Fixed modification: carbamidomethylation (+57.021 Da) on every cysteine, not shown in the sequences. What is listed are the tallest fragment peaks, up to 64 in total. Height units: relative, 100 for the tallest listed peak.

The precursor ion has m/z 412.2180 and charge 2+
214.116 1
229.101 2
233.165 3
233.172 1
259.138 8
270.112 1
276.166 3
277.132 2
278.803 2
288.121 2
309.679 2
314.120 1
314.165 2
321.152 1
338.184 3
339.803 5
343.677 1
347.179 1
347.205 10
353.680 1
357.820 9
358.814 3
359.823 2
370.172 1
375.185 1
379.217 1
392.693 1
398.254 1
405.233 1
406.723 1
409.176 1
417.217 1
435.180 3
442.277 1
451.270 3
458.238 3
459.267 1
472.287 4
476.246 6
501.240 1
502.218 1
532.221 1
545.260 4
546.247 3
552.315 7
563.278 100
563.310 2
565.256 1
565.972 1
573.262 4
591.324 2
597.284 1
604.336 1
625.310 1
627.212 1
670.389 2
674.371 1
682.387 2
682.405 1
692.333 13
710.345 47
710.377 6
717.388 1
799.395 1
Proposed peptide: LFSEATR 99%
Chemical formula: C36H58N10O12 | Matched intensity: 64% | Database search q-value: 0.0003 | Species: Caulobacter vibrioides | Stretches of unproven order: T6-R7
Annotation: a2 = 233.165, y2-NH3 = 259.138, y2 = 276.166, internal SEA = 288.121, y3 = 347.205, y4-H2O = 458.238, y4 = 476.246, y5-NH3 = 546.247, y5 = 563.278, y6-H2O = 692.333, y6 = 710.345

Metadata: Species: Caulobacter vibrioides NA1000. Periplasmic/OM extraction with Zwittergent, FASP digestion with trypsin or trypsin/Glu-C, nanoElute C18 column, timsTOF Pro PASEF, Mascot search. The protein sample was treated with trypsin for digestion. Spectra from timsTOF Pro.